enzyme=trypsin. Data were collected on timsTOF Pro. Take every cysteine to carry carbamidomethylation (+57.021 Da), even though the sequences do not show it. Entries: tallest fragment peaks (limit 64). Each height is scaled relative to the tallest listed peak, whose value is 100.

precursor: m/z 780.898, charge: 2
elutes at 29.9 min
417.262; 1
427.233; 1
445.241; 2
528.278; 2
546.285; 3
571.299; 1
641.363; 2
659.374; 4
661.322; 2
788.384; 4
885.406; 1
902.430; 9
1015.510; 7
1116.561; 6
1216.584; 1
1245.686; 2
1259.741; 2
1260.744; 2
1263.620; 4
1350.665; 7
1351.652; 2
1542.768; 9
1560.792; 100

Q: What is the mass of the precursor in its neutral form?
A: 1559.781 Da, the result of (m/z minus 1.00728) times 2.

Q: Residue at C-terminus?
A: Arginine, R.

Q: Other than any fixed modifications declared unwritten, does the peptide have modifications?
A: The answer is no.

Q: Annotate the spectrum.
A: 788.384 is y7, 902.430 is y8 +N, 1015.510 is y9 +L, 1116.561 is y10 +T, 1263.620 is y11 +F, 1350.665 is y12 +S, 445.241 is b4, 546.285 is b5 +T, 659.374 is b6 +L, 1216.584 is b11, 885.406 is y8-NH3, 427.233 is b4-H2O, 528.278 is b5-H2O, 641.363 is b6-H2O, 1560.792 is precursor

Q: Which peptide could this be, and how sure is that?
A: PLSFTLNQDEAVAR [secure]